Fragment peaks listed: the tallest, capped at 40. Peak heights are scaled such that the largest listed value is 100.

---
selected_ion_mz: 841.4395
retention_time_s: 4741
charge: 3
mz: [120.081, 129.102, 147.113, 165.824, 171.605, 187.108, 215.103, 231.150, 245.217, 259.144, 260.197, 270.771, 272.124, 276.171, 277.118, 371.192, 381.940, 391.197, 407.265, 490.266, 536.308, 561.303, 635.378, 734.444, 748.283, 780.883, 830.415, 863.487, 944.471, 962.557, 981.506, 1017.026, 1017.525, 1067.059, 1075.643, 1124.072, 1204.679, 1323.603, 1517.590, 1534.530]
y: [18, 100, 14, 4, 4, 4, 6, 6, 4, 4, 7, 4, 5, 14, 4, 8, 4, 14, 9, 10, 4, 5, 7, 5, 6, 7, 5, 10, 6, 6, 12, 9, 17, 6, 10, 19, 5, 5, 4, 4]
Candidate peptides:
1. FKDVAGADEEKQELVEVVEFLK (confidence 99%)
PTMs: none
Elemental formula: C114H180N26O38
Monoisotopic mass: 2521.2952 Da
Matched intensity: 86%
Backbone bonds with an ion: 14 of 21
Protein: ATP-dependent zinc metalloprotease FtsH (ftsH, P37476)
Protein's organism: Bacillus subtilis
Observed mass: 2521.297 Da
Order not shown by the fragments: F1-K2, G6-Q12
Explained peaks:
129.10: y1-H2O
1124.07: y20 2+
120.08: F immonium
1017.53: y18 2+ isotope
276.17: b2
147.11: y1
391.20: b3
981.51: y17 2+
863.49: y7
490.27: b4
1075.64: y9
407.27: y3
1017.03: y18 2+
371.19: internal QEL
780.88: b14 2+
260.20: y2
635.38: y5
962.56: y8
944.47: b17 2+
215.10: internal DV
830.42: b15 2+
734.44: y6
561.30: b5
1204.68: y10
259.14: b2-NH3
536.31: y4
187.11: internal DV-CO
277.12: internal EF

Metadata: Organism: Bacillus subtilis subsp. subtilis str. 168. Whole-cell crosslinking mass spectrometry maps protein-protein interactions in Bacillus subtilis. Cells were crosslinked in suspension with the cleavable crosslinker DSSO, lysed, and this dataset covers the cell debris (insoluble) proteome, digested, enriched and fractionated by strong cation exchange and peptide size exclusion chromatography. Interactions were used to validate AlphaFold-Multimer structural models. Conditions of this sample: strain: 168; material: cell debris (insoluble fraction); treatment: in-cell crosslinking with DSSO; fraction: SCX 14. The protein sample was treated with trypsin for digestion. Instrument for these spectra: Q Exactive HF.